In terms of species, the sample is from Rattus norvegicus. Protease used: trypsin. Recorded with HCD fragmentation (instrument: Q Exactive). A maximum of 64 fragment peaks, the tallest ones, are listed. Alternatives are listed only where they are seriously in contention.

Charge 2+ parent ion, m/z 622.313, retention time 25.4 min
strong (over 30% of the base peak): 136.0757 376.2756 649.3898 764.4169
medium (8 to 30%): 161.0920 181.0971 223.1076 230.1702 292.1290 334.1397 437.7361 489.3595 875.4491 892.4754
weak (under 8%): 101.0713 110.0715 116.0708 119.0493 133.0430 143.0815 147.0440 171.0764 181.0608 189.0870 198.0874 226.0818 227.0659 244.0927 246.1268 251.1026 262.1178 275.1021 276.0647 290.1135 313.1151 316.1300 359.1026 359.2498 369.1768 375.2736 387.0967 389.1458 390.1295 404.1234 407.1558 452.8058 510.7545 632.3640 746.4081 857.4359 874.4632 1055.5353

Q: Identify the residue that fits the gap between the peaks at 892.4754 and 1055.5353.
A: A difference of 163.0599 is observed; it matches tyrosine (Y), residue mass 163.0633.

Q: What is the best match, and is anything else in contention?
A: TSYQDC[+57.0215]IK[+229.1629] - 0.99

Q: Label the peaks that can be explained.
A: imm(Q) 101.0713, imm(C(cam)) 133.0430, imm(Y) 136.0757, a2 161.0920, b2-H2O 171.0764, b2 189.0870, internal SY-CO 223.1076, whole tag 230.1702, internal QD 244.0927, internal SY 251.1026, internal DC[+57.0215] 276.0647, internal YQ 292.1290, b3-H2O 334.1397, y1-NH3 359.2498, y1 376.2756, internal DC[+57.0215]I 389.1458, internal QDC[+57.0215] 404.1234, internal YQD 407.1558, y5-H2O 2+ 437.7361, y2 489.3595, y3-NH3 632.3640, y3 649.3898, y4-H2O 746.4081, y4 764.4169, y5-H2O 874.4632, y5-NH3 875.4491, y5 892.4754, y6 1055.5353

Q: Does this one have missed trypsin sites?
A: No.

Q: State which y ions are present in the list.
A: y1, y2, y3, y4, y5 and y6.

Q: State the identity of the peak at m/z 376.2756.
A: It is y1 at m/z 376.2756: the last residue (K), charge 1+.

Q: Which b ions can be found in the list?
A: b2.